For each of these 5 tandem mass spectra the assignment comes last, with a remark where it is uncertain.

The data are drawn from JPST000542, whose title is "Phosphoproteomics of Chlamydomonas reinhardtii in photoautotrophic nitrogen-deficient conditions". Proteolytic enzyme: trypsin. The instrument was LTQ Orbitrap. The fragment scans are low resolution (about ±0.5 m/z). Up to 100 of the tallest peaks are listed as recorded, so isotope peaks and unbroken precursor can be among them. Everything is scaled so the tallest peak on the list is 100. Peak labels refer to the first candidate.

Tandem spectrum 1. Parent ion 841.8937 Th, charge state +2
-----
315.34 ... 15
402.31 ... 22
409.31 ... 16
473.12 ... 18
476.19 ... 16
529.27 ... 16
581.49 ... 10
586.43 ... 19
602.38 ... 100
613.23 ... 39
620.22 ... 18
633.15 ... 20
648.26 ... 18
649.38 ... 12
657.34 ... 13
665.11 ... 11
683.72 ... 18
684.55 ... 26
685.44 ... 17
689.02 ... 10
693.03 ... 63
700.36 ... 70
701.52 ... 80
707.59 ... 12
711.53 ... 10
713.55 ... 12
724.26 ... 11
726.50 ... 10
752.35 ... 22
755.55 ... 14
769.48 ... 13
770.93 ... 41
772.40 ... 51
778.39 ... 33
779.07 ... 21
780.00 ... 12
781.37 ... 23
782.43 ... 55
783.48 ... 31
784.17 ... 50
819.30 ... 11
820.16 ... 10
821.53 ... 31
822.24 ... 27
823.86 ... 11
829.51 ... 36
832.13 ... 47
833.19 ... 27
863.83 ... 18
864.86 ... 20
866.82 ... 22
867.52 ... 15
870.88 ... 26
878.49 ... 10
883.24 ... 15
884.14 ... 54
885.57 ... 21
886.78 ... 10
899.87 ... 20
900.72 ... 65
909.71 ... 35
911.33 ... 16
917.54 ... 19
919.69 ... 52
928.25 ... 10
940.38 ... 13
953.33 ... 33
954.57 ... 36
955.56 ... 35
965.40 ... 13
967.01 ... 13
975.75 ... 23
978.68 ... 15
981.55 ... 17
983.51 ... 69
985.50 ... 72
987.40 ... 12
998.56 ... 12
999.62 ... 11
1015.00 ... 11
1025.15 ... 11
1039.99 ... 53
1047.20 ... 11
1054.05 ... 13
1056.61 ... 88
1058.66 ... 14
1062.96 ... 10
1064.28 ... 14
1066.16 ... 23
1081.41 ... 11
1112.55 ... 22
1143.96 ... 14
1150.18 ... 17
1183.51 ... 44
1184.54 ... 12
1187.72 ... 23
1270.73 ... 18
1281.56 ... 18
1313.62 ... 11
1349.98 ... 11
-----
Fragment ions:
ion	m/z
y3	315.34
y4	402.31
y5	473.12
y6	602.38
y7	701.52
y8	772.40
y9	885.57
y11	1056.61
y12	1187.72
b4	409.31
b9	911.33
b11	1081.41
b13	1281.56
b6-H3PO4	529.27
b7-H3PO4	586.43
b8-H3PO4	700.36
b8-NH3	781.37
b10-NH3	965.40
b11-H3PO4	983.51
b12-H3PO4	1112.55
b13-H3PO4	1183.51
b14-H3PO4	1270.73
b13-H3PO4 iso1	1184.54
Potential peptides: {"S[Phospho]LAGSMGNLAVEASPAK": "possible", "SLAGS[Phospho]MGNLAVEASPAK": "possible"}
These differ only in where the modification sits.

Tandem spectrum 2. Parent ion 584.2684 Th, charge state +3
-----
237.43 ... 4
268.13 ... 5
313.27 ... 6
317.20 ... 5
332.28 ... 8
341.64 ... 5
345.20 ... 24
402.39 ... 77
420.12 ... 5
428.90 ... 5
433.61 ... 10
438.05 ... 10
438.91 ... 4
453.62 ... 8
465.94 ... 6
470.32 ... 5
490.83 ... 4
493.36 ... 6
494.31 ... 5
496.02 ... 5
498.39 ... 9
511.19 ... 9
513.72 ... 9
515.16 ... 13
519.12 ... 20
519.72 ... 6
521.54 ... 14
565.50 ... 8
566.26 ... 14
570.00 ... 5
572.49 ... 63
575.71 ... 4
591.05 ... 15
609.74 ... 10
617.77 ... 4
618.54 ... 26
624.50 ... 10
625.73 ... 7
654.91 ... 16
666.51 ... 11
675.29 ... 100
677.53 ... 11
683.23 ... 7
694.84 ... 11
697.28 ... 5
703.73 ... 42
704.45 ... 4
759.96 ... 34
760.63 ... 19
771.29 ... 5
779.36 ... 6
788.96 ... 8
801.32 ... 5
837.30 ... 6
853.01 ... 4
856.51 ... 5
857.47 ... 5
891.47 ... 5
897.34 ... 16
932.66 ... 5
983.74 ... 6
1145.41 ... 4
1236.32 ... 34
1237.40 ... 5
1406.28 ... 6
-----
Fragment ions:
ion	m/z
y3	345.20
y4	402.39
y6	572.49
y10^2	490.83
b7	771.29
b9^2	498.39
b12	1236.32
b12^2	618.54
b13^2	675.29
b14^2	703.73
b15^2	759.96
b16^2	788.96
b6-NH3	683.23
b9-H3PO4	897.34
b12-H3PO4^2	570.00
b13-H2O^2	666.51
b14-H3PO4^2	654.91
y5 or b5-H2O	515.16
y12^2 or b12-H2O^2	609.74
y14^2 or b14-H2O^2	694.84
b12 iso1	1237.40
Potential peptides: {"FSQVAS[Phospho]AGS[Phospho]LAGLGLGR": "probable", "FS[Phospho]QVASAGS[Phospho]LAGLGLGR": "unlikely"}
These differ only in where the modification sits.
Chemical formula: C69H117N21O28P2
Matched intensity: 62%
Backbone bonds with an ion: 8 of 16
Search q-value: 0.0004
Order not shown by the fragments: F1-A7, G8-S9, L10-A11

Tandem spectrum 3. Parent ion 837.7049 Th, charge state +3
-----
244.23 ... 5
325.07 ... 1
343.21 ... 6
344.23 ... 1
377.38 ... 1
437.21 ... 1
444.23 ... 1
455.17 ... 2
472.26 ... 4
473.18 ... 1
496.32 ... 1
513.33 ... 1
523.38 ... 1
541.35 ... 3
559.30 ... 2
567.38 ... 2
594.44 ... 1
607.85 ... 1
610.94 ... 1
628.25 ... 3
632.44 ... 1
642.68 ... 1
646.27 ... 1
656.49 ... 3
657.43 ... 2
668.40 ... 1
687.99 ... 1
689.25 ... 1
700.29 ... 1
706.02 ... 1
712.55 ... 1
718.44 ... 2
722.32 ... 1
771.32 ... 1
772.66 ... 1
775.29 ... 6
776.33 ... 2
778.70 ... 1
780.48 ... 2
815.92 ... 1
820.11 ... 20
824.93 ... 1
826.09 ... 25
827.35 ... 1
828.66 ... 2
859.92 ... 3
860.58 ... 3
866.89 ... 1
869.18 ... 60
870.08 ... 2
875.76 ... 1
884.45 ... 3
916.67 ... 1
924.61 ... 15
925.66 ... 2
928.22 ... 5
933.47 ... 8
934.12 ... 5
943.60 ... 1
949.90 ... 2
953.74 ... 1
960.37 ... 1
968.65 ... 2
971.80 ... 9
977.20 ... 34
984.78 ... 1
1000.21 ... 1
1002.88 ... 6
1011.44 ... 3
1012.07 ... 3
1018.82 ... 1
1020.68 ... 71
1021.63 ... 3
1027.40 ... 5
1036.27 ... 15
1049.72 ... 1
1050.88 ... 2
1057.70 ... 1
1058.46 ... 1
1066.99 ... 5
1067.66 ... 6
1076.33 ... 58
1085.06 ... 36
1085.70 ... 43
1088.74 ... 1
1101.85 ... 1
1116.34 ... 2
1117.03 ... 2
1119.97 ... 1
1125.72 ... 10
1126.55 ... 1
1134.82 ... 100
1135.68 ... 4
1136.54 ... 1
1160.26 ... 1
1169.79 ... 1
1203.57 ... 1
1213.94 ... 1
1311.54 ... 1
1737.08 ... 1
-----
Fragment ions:
ion	m/z
y11^2	656.49
y16^2	869.18
y17^2	933.47
y18^2	977.20
y19^2	1020.68
y20^2	1085.06
y21^2	1134.82
b2	244.23
b3	343.21
b4	472.26
b5	559.30
b7	775.29
y16-H3PO4^2	820.11
y17-H3PO4^2	884.45
y18-H3PO4^2	928.22
y19-H3PO4^2	971.80
y19-H2O^2	1011.44
y20-H3PO4^2	1036.27
y21-H2O^2	1125.72
b4-NH3	455.17
b6-H2O	628.25
b4 iso1	473.18
b7 iso1	776.33
Potential peptides: {"DQVESSEPAGTVYLS[Phospho]DGEGHVVR": "likely", "DQVESSEPAGTVY[Phospho]LSDGEGHVVR": "unlikely", "DQVESSEPAGT[Phospho]VYLSDGEGHVVR": "unlikely"}
These differ only in where the modification sits.

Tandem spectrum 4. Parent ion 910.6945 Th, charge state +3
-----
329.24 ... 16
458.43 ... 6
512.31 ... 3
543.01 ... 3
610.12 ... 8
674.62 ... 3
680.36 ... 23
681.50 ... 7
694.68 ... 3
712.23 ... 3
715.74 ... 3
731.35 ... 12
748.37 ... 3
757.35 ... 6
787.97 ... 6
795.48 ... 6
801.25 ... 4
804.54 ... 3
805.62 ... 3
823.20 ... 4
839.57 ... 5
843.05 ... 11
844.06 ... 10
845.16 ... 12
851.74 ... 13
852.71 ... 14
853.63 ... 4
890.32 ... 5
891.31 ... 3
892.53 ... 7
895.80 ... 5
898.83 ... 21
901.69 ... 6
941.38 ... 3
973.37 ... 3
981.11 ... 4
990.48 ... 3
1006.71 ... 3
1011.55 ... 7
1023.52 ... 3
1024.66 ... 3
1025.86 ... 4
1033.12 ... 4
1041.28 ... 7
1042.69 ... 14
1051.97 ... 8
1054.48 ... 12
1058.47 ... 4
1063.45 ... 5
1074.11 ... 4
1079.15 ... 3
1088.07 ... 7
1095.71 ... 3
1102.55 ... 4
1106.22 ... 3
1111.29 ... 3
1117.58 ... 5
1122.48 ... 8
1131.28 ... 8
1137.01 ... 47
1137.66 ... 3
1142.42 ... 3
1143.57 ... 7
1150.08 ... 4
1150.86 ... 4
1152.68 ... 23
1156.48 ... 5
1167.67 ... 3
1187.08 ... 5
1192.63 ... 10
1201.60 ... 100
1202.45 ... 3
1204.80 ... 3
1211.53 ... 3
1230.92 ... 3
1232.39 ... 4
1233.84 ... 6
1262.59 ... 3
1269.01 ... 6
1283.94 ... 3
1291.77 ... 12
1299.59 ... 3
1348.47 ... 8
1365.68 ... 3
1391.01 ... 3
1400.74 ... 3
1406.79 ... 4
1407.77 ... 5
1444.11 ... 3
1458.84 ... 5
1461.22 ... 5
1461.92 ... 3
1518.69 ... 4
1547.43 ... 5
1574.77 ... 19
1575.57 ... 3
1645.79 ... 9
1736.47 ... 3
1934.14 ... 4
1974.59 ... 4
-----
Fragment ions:
ion	m/z
y3	329.24
y4	458.43
y10	1156.48
b9	890.32
b13	1348.47
b14^2	731.35
b15	1574.77
b15^2	787.97
b16	1645.79
b21^2	1137.01
b22^2	1201.60
y10-H3PO4	1058.47
b20-H3PO4^2	1023.52
b21-H3PO4^2	1088.07
b22-H3PO4^2	1152.68
b22-H2O^2	1192.63
b9 iso1	891.31
Potential peptides: {"LGEPGS[Phospho]GPDDDEVLLATS[Phospho]DDEEPGR": "likely", "LGEPGS[Phospho]GPDDDEVLLAT[Phospho]SDDEEPGR": "unlikely"}
These differ only in where the modification sits.

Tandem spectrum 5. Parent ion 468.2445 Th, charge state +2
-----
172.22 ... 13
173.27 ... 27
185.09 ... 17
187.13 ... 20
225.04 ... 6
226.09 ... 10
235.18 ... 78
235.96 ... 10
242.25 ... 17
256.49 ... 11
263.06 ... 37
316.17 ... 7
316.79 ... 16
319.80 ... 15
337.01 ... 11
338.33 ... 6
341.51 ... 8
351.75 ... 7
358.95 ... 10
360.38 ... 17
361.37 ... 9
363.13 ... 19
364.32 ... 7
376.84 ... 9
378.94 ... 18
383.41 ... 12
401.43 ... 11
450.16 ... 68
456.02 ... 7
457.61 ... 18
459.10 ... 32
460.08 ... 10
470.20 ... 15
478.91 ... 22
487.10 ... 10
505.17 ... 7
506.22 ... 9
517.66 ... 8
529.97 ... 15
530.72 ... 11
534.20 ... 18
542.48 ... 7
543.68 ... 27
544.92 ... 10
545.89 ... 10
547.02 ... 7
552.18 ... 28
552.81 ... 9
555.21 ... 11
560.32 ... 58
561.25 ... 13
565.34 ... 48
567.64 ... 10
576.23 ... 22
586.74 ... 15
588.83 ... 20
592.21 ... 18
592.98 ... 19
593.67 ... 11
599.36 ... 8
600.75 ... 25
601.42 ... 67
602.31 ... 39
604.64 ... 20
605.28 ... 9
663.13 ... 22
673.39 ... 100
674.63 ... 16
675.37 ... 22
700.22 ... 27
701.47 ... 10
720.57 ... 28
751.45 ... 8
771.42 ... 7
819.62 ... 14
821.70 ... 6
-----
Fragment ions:
ion	m/z
y3	360.38
y5	560.32
y6	673.39
b2	263.06
b4	505.17
b5	576.23
b6	675.37
b7-H2O	771.42
a2	235.18
prec-H2O^2	459.10
y5 iso1	561.25
Potential peptides: {"DFLEAVNK": "likely"}